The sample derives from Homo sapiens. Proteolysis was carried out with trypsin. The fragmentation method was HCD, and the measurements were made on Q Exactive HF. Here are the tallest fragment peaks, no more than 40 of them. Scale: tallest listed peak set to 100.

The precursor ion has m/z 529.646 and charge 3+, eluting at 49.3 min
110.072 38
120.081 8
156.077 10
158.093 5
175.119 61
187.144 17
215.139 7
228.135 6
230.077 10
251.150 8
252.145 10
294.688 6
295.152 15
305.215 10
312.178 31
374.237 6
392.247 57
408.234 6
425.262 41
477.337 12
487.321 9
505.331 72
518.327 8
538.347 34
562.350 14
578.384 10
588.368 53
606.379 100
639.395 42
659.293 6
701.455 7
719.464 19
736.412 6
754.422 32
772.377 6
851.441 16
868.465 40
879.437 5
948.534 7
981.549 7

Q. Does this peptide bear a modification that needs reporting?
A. Yes, this peptide carries a TMTpro tag on the N-terminus.

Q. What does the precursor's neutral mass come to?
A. From (m/z − 1.00728) × 3 we get 1585.916 Da.

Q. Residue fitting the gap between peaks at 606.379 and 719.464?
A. Peak-to-peak difference 113.085; matches leucine or isoleucine (L/I), residue mass 113.084.

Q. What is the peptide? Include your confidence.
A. [TMTpro]-SLTLNDTLLHR (confidence 99%)

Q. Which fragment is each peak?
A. {"y1": 175.119, "y2": 312.178, "y3": 425.262, "y4": 538.347, "y5": 639.395, "y6": 754.422, "y7": 868.465, "y8": 981.549, "b1": 392.247, "b2": 505.331, "b3": 606.379, "b4": 719.464, "b6": 948.534, "y1-NH3": 158.093, "y2-NH3": 295.152, "y3-NH3": 408.234, "y6-H2O": 736.412, "y7-NH3": 851.441, "b2-H2O": 487.321, "b3-H2O": 588.368, "b4-H2O": 701.455, "a2": 477.337, "a3": 578.384, "int LT-CO": 187.144, "int LT": 215.139, "int LN": 228.135, "int ND": 230.077, "int LH": 251.150, "imm(H)": 110.072, "whole tag": 305.215}

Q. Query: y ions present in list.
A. y1, y2, y3, y4, y5, y6, y7 and y8.